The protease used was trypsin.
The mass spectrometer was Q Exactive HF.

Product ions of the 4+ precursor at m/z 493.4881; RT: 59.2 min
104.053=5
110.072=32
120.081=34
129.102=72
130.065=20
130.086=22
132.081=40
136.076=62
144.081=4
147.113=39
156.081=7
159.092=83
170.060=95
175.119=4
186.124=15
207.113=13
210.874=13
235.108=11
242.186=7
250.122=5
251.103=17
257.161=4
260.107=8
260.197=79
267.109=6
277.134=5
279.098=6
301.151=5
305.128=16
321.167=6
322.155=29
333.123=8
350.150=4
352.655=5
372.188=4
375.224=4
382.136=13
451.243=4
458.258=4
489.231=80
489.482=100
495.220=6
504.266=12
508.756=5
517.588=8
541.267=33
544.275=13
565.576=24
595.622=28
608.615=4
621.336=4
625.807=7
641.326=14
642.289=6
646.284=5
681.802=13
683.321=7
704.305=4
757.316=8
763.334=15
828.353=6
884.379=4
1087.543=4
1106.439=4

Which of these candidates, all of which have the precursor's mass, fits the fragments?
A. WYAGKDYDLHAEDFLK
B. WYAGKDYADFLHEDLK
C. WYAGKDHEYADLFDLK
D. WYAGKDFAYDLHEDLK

B

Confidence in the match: very strong
Annotated peaks: 110.072 is imm. H, 120.081 is imm. F, 129.102 is y1-18, 130.086 is y1-17, 136.076 is imm. Y, 147.113 is y1, 159.092 is imm. W, 186.124 is internal GK, 207.113 is internal YA-28, 235.108 is internal YA, 242.186 is y2-18, 251.103 is internal DY-28, 257.161 is internal AGK, 260.197 is y2, 267.109 is internal HE, 279.098 is internal DY, 301.151 is internal GKD, 321.167 is y5(2+), 322.155 is a2, 350.150 is b2, 352.655 is b6-17(2+), 372.188 is internal AGKD, 375.224 is y3, 382.136 is internal HED, 451.243 is y7(2+), 489.231 is parent-17(4+), 489.482 is parent-17(4+) 13C, 495.220 is internal LHED, 504.266 is y4, 508.756 is y8(2+), 517.588 is y13(3+), 541.267 is y14(3+), 544.275 is y9(2+), 595.622 is y15(3+), 625.807 is y10(2+), 641.326 is y5, 683.321 is y11(2+), 704.305 is b6-17, 1087.543 is y9